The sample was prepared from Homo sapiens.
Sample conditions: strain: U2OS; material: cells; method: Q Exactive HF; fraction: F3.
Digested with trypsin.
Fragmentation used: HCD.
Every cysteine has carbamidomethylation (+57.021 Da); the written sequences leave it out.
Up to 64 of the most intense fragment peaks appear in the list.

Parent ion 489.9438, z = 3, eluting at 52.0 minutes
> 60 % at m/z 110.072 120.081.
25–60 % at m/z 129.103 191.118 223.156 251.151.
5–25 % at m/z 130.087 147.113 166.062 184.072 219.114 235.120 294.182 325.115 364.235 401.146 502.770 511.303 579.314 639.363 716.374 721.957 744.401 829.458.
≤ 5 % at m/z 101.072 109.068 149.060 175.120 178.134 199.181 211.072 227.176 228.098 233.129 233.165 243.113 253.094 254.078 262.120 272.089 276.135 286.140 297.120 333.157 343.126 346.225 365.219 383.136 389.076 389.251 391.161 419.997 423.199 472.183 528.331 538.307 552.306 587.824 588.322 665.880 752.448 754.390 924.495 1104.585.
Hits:
* HLIFQLHDVAFK (confidence 99%)
Modifications: none; Molecular formula: C71H106N18O16; Theoretical neutral mass: 1466.8034 Da; Intensity explained: 79%; Protein's organism: Homo sapiens; Neutral mass: 1466.810 Da
Interpreted peaks:
- H immonium, 110.072
- F immonium, 120.081
- b2, 251.151
- y1-H2O, 129.103
- int(AF-CO), 191.118
- a2, 223.156
- y1, 147.113
- y1-NH3, 130.087
- y5, 579.314
- int(AF), 219.114
- y6, 716.374
- b5, 639.363
- y7, 829.458
- b8²⁺, 502.770
- y2, 294.182
- b3, 364.235
- b4, 511.303
- b3-H2O, 346.225
- b6, 752.448
- b10²⁺+i, 588.322
- int(LI-CO), 199.181
- Q immonium, 101.072
- int(HDVA), 423.199
- y3, 365.219
- b9²⁺, 552.306
- y9, 1104.585
- int(HD), 253.094
- int(LI), 227.176
- int(FQ), 276.135
- int(DVA), 286.140
- b10²⁺, 587.824
- y11²⁺, 665.880